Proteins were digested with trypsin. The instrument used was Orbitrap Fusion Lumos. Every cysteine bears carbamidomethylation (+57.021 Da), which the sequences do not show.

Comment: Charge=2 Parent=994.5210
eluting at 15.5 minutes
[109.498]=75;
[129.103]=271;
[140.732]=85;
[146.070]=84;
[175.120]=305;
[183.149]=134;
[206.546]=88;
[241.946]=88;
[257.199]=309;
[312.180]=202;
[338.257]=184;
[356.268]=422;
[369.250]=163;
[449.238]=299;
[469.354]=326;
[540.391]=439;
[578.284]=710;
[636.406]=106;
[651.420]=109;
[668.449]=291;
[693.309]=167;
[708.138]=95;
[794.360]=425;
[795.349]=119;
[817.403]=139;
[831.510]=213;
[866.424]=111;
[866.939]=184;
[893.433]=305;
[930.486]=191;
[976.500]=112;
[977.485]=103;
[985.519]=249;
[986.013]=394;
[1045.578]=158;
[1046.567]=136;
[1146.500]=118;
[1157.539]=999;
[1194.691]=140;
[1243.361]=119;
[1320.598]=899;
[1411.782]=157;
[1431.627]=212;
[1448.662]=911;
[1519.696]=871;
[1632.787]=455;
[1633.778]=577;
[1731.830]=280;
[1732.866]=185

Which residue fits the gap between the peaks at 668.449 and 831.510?
They sit 163.061 apart, and that matches tyrosine (Y) (residue mass 163.063).

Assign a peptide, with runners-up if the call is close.
1) KKVLAQYYTVTDEHHR, probability 0.99

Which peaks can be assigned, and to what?
175.12 -> y(1), 257.20 -> b(2), 312.18 -> y(2), 338.26 -> b(3)-18, 356.27 -> b(3), 449.24 -> y(3), 469.35 -> b(4), 540.39 -> b(5), 578.28 -> y(4), 651.42 -> b(6)-17, 668.45 -> b(6), 693.31 -> y(5), 794.36 -> y(6), 831.51 -> b(7), 866.42 -> y(14)^2, 893.43 -> y(7), 930.49 -> y(15)^2, 985.52 -> parent-18^2, 986.01 -> parent-17^2, 1157.54 -> y(9), 1194.69 -> b(10), 1320.60 -> y(10), 1431.63 -> y(11)-17, 1448.66 -> y(11), 1519.70 -> y(12), 1632.79 -> y(13), 1633.78 -> y(13)+i, 1731.83 -> y(14)

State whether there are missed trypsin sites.
missed=2; after K1 and K2.

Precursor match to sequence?
From the calculated m/z, 994.5211, an error of -0.1 ppm follows.

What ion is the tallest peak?
The annotation at m/z 1157.539 is y(9), which stands for the last 9 residues (YTVTDEHHR), charge 1+.